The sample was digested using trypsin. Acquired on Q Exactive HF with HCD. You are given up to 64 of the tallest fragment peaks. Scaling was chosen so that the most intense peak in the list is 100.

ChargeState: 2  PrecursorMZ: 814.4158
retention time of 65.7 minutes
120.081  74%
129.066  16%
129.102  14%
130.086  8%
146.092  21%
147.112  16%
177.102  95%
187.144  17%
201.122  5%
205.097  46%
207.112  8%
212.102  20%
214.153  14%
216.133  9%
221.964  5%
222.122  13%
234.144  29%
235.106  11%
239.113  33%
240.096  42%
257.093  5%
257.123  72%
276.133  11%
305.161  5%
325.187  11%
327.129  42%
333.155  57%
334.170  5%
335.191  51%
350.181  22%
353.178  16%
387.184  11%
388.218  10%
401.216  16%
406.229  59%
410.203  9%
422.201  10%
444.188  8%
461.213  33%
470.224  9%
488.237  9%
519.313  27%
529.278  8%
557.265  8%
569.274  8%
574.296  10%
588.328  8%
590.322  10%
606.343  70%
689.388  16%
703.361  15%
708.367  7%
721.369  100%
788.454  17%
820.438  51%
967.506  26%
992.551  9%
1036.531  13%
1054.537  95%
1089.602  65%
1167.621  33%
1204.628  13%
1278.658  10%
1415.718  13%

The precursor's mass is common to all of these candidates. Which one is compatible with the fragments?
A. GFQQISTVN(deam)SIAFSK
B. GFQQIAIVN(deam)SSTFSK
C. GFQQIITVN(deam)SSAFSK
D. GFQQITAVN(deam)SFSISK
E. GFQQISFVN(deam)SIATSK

Option E, GFQQISFVN(deam)SIATSK. Series b and y, matched ions: 9 for A, 8 for B, 8 for C, 8 for D and 15 for E.

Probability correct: 99%
Annotation: y1 at 147.112, y2 at 234.144, y3 at 335.191, y4 at 406.229, y5 at 519.313, y6 at 606.343, y7 at 721.369, y8 at 820.438, y9 at 967.506, y10 at 1054.537, y11 at 1167.621, b2 at 205.097, b3 at 333.155, b4 at 461.213, b5 at 574.296, y1-H2O at 129.102, y1-NH3 at 130.086, y2-H2O at 216.133, y4-H2O at 388.218, y6-H2O at 588.328, y7-H2O at 703.361, y10-H2O at 1036.531, y12-NH3 at 1278.658, b4-NH3 at 444.188, b5-NH3 at 557.265, a2 at 177.102, a3 at 305.161, int. IS at 201.122, int. SF-CO at 207.112, int. SF at 235.106, int. QQ at 257.123, int. FQ at 276.133, int. N(deam)SIA at 387.184, imm. F at 120.081